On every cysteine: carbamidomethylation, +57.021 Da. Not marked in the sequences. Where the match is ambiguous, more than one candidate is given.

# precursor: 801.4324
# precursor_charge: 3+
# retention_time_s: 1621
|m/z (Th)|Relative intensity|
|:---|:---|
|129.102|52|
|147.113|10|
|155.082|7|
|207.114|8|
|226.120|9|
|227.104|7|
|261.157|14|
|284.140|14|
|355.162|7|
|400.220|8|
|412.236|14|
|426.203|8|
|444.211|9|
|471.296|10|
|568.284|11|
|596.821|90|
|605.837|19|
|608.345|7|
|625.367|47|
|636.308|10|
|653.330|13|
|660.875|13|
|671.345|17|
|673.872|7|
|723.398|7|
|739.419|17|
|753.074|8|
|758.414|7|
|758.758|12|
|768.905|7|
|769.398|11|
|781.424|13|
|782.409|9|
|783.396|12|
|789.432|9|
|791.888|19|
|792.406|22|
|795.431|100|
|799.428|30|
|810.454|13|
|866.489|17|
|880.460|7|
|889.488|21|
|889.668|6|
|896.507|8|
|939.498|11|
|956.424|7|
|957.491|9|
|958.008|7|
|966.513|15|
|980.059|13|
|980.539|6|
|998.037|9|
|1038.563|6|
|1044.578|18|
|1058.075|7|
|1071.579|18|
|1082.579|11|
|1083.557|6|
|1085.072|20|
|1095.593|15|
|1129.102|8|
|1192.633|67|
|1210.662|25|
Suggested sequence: EGKENLKPWKPGVEANPGPLNK
Confidence: high
Monoisotopic mass: 2401.2754 Da; Backbone bonds with an ion: 16 of 21
Fragment assignments: 129.102 y1-18; 147.113 y1; 155.082 internal-PG; 261.157 y2; 284.140 internal-PW; 400.220 b7^2; 412.236 internal-KPW; 426.203 b4-18; 444.211 b4; 471.296 y4; 596.821 y12^2; 605.837 b10^2; 608.345 y6-17; 625.367 y6; 653.330 b6-18; 660.875 y13^2; 671.345 b6; 673.872 b12-18^2; 723.398 b13-18^2; 739.419 y7; 781.424 b7-18; 782.409 b7-17; 795.431 precursor-18^3; 799.428 b7; 810.454 y8; 866.489 y16^2; 880.460 b16-18^2; 889.488 b16^2; 896.507 b8; 939.498 y9; 957.491 b18-18^2; 958.008 b18-17^2; 966.513 b18^2; 980.059 y18^2; 1038.563 y10; 1044.578 y19^2; 1071.579 b20^2; 1082.579 b9; 1095.593 y11; 1192.633 y12; 1210.662 b10

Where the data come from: Fragmentation was carried out by HCD. Material: synthetic peptides.